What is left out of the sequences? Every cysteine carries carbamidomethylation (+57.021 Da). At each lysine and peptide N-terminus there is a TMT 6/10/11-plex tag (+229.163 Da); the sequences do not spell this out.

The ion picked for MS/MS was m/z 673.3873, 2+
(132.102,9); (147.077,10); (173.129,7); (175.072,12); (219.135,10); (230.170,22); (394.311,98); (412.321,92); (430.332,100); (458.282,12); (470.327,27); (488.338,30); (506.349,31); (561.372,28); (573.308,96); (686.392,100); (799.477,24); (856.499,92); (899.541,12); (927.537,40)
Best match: IDDLLGALSSL - very strong, 99%
Molecular formula: C57[13C]4H105N12[15N]O20
Calculated mass: 1344.7703 Da
Precursor mass error: -7.6 ppm
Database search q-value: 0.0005
Protein match: Hemoglobin, alpha adult 2 isoform X1 (hbaa2, A0AC58IQ12)
Location: 107-117
Marked peaks: 132.102 is y1 +L, 219.135 is y2 +S, 458.282 is b2 +ID, 573.308 is b3 +D, 686.392 is b4 +L, 799.477 is b5 +L, 856.499 is b6 +G, 927.537 is b7 +A, 899.541 is a7, 147.077 is int. SS-CO, 175.072 is int. SS, 230.170 is whole tag

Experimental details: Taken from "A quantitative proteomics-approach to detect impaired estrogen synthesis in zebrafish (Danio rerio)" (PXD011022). The sample derives from Danio rerio. Cleaved with trypsin. The instrument was Q Exactive.